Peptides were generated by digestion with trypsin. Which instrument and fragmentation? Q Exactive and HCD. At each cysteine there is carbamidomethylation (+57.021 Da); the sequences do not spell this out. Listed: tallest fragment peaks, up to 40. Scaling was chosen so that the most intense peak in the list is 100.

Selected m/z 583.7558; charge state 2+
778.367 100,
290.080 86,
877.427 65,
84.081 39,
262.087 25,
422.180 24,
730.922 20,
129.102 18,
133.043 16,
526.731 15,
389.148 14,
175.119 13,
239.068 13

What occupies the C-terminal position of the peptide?
Arginine, symbol R.

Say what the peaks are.
175.12 (y1), 422.18 (y3), 778.37 (y5), 877.43 (y6), 290.08 (b2), 389.15 (b3), 133.04 (a1), 262.09 (a2)

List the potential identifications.
1. CEVNK(gg)CSR, probability 0.99